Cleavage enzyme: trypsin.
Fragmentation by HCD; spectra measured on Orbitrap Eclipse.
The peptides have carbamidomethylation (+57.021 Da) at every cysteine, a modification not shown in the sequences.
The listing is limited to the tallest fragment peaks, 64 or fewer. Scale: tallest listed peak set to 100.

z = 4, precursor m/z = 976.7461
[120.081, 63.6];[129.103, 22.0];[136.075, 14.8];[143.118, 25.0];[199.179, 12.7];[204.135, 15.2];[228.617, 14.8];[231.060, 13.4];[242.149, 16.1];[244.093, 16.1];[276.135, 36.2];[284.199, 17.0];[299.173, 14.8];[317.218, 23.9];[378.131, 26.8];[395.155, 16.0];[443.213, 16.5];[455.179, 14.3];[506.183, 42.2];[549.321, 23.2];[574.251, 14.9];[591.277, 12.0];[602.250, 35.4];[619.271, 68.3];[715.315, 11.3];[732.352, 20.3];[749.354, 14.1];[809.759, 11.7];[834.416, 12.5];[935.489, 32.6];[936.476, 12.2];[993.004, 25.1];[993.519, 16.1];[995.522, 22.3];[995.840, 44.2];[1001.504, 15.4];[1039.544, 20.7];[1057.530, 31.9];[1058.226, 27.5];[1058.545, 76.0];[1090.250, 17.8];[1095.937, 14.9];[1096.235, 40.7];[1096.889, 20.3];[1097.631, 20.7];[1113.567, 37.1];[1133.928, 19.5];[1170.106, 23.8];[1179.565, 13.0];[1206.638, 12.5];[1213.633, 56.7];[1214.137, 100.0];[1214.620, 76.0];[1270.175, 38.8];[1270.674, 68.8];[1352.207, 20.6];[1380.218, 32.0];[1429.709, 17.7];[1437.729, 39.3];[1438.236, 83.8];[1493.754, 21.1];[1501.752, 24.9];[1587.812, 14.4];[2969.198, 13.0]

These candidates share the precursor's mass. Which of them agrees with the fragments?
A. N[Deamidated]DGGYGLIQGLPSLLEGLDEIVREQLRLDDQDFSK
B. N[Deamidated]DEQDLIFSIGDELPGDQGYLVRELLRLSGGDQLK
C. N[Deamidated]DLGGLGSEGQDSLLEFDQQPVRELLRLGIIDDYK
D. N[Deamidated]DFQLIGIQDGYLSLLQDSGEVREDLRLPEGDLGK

D
Matches among the b and y ions: 2 for A, 1 for B, 3 for C and 21 for D.

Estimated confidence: 0.98
Annotation: 120.081 [immonium F]; 129.103 [y1-H2O]; 136.075 [immonium Y]; 204.135 [y2]; 231.060 [b2]; 242.149 [internal QL]; 244.093 [internal QD]; 276.135 [internal FQ]; 284.199 [internal LIG]; 299.173 [internal GIQ]; 317.218 [y3]; 378.131 [b3]; 506.183 [b4]; 549.321 [y10 2+]; 591.277 [a5]; 602.250 [b5-NH3]; 619.271 [b5]; 732.352 [b6]; 935.489 [y17 2+]; 993.004 [y18 2+]; 1001.504 [y27 3+]; 1058.226 [y29 3+]; 1096.235 [b29 3+]; 1097.631 [y10]; 1113.567 [y20 2+]; 1170.106 [y21 2+]; 1213.633 [y22 2+]; 1214.137 [y22 2+ iso1]; 1270.175 [y23 2+]; 1270.674 [y23 2+ iso1]; 1380.218 [y25 2+]; 1437.729 [y26 2+]; 1438.236 [y26 2+ iso1]; 1501.752 [y27 2+]